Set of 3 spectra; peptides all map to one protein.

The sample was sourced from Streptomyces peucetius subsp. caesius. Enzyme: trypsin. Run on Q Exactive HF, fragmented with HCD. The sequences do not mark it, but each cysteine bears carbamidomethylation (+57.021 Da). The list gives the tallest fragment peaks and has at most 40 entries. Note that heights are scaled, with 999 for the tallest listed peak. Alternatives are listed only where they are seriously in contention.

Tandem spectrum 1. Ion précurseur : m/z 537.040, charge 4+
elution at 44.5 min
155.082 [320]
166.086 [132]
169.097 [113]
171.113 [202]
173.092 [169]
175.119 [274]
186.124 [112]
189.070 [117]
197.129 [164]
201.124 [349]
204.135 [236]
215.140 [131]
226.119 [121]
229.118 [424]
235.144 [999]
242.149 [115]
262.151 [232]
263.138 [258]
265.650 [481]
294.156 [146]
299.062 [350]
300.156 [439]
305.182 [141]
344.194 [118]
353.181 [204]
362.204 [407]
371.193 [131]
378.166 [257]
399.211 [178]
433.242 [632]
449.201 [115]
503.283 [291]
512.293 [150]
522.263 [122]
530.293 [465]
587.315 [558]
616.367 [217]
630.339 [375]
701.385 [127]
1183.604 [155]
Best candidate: YVDAIDKHTVVFGIGPAGTGK 0.99
Identified fragments: 155.082 GP internal, 169.097 PA internal, 171.113 GI internal, 173.092 y_4-17^2, 186.124 y_2-18, 201.124 TV internal, 204.135 y_2, 226.119 GPA internal, 229.118 ID internal, 235.144 a_2, 263.138 b_2, 265.650 y_6^2, 300.156 DAI internal, 305.182 y_3, 344.194 y_4-18, 362.204 y_4, 378.166 b_3, 433.242 y_5, 449.201 b_4, 522.263 b_9^2, 530.293 y_6, 587.315 y_7

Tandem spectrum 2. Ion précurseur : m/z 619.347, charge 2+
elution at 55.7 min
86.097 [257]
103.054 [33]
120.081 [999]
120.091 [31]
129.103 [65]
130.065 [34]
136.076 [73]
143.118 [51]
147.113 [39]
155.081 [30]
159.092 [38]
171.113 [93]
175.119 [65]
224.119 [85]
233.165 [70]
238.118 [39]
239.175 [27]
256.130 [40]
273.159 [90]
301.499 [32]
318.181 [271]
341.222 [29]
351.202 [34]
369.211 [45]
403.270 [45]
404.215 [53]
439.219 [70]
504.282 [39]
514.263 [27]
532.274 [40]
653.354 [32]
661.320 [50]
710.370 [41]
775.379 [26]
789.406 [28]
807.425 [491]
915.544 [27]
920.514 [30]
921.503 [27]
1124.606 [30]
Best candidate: LGFLPGTLYEK 0.99
Identified fragments: 86.097 imm(L/I), 120.081 imm(F), 129.103 y_1-18, 136.076 imm(Y), 143.118 a_2, 147.113 y_1, 155.081 PG internal, 171.113 b_2, 238.118 PGT-18 internal, 256.130 PGT internal, 318.181 b_3, 369.211 LPGT internal, 404.215 y_7^2, 439.219 y_3, 532.274 PGTLY internal, 653.354 y_5, 661.320 PGTLYE internal, 710.370 y_6, 789.406 y_7-18, 807.425 y_7, 920.514 y_8, 1124.606 y_10

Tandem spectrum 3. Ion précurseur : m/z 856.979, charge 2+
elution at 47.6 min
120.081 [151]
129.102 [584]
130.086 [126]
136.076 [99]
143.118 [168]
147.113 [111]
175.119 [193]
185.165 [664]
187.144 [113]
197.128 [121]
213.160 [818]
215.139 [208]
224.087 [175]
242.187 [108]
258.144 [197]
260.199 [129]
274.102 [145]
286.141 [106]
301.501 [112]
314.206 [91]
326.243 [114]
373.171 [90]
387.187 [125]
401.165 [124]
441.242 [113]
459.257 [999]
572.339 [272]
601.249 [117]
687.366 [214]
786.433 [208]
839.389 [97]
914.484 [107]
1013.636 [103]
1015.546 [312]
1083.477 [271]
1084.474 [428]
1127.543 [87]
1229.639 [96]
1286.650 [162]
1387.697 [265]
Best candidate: IVITGDVTQVDLPGGTK 0.99
Identified fragments: 129.102 y_1-18, 130.086 y_1-17, 147.113 y_1, 185.165 a_2, 187.144 IT-28 internal, 197.128 IT-18 internal, 213.160 b_2, 215.139 IT internal, 274.102 TGD internal, 314.206 VIT internal, 326.243 b_3, 373.171 TGDV internal, 387.187 ITGD internal, 441.242 y_5-18, 459.257 y_5, 572.339 y_6, 687.366 y_7, 786.433 y_8, 914.484 y_9, 1015.546 y_10, 1229.639 y_12, 1286.650 y_13, 1387.697 y_14

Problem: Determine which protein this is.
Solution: PhoH-like protein (OGH68_11515, A0ABY6I501).

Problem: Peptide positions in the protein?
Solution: YVDAIDKHTVVFGIGPAGTGK (139-159), LGFLPGTLYEK (192-202), IVITGDVTQVDLPGGTK (636-652).

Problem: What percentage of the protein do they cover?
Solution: Covered: 49 of 700 residues = 7%.